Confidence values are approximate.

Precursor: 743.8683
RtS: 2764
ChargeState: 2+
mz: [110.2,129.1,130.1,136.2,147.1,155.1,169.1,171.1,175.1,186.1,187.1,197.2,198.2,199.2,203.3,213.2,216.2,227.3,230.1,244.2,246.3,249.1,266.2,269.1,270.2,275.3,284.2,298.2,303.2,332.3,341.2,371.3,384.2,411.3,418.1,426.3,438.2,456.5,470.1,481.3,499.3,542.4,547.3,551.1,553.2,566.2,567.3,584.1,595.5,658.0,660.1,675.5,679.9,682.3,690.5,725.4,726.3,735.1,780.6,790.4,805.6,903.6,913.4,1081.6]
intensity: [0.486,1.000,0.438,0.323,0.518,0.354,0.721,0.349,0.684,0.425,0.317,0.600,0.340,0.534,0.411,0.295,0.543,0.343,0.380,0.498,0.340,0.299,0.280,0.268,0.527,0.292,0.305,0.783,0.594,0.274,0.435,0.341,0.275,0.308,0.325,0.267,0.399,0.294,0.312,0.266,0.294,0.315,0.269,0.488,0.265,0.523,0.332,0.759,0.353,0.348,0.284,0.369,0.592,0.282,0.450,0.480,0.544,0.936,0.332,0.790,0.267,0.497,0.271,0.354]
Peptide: [Gln->pyro-Glu]-QWANTIDQNTGKK
Est. probability: 0.99
Elemental formula: C64H99N19O22; Monoisotopic mass: 1485.7212 Da; Mass error: +0.6 ppm; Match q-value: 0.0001; Source protein: Phi92_gp047 (SPN3US_0092, G5DEI5); Location: 62-74; Taxon: Salmonella phage; Precursor neutral mass: 1485.722 Da; Order taken from the database: Q1-W2, A3-T5, N9-T10
What each peak is: 147.1 = y1, 270.2 = a2, 275.3 = y2, 298.2 = b2, 332.3 = y3, 341.2 = a3, 547.3 = y5, 584.1 = b5, 595.5 = y11++, 675.5 = y6, 735.1 = precursor-H2O++, 790.4 = y7, 903.6 = y8

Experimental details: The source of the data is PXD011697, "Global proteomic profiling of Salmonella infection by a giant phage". Sample organism: Salmonella phage SPN3US. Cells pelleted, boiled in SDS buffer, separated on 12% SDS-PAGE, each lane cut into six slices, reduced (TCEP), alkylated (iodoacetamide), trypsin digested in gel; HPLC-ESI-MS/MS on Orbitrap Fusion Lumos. Experimental condition: material: cells; medium: M9CA medium with glucose. Proteins were digested with trypsin. Instrument of acquisition: Orbitrap Fusion Lumos. Fragments were measured at unit resolution, so match them within 0.5 m/z.